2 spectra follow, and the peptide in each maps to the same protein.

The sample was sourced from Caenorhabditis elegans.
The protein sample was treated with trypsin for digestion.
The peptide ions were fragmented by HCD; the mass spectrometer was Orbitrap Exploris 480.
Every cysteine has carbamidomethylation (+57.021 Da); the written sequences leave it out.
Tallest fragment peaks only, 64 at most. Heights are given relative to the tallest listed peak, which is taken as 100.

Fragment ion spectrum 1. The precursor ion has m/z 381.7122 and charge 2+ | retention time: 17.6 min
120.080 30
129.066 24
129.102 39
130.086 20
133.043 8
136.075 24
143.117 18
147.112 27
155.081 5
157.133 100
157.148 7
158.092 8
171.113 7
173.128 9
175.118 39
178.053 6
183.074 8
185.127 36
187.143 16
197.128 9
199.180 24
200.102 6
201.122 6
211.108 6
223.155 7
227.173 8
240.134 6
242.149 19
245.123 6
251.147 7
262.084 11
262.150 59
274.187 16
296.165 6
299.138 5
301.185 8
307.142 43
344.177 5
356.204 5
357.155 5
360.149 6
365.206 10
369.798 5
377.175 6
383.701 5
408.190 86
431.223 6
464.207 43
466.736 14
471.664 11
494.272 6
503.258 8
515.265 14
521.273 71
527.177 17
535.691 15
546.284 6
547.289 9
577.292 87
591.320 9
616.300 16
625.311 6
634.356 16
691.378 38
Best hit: AGLITCK, 0.99
Fragment annotation: [(408.190, "y3+"), (521.273, "y4+"), (307.142, "y2+"), (129.102, "y1-H2O+"), (691.378, "y6+"), (147.112, "y1+"), (129.066, "b2+"), (130.086, "y1-NH3+"), (242.149, "b3+"), (634.356, "y5+"), (503.258, "y4-H2O+"), (133.043, "imm C(cam)")]

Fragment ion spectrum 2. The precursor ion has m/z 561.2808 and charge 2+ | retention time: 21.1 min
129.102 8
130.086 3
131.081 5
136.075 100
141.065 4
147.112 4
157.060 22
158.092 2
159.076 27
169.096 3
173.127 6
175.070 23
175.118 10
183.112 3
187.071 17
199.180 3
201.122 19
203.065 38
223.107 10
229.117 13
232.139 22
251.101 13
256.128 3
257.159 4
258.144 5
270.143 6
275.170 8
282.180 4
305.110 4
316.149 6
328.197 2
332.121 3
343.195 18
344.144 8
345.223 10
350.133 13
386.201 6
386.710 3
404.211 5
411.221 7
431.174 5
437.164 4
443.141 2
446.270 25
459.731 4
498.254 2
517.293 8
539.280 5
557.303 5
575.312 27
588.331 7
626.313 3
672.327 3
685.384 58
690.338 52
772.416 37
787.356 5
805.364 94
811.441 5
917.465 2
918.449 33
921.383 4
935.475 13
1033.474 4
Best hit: DAYSPALEQK, 0.90
Fragment annotation: [(136.075, "imm Y"), (685.384, "y6+"), (772.416, "y7+"), (918.449, "y8-NH3+"), (159.076, "a2+"), (343.195, "y6++"), (187.071, "b2+"), (350.133, "b3+"), (935.475, "y8+"), (251.101, "internal-YS"), (223.107, "internal-YS-CO"), (129.102, "y1-H2O+"), (275.170, "y2+"), (517.293, "y4+"), (588.331, "y5+"), (411.221, "internal-PALE"), (386.201, "y3-H2O+"), (404.211, "y3+"), (258.144, "y2-NH3+"), (539.280, "internal-PALEQ"), (147.112, "y1+"), (437.164, "b4+"), (459.731, "y8-NH3++"), (257.159, "y2-H2O+"), (282.180, "internal-PAL"), (169.096, "internal-PA"), (256.128, "internal-SPA"), (386.710, "y7++"), (332.121, "b3-H2O+"), (130.086, "y1-NH3+"), (917.465, "y8-H2O+")]

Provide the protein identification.
GATA-type domain-containing protein (lin-66, O62020).

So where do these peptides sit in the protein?
AGLITCK (115-121), DAYSPALEQK (200-209).

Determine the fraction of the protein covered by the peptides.
The protein has 627 residues and they cover 17 of them (3%).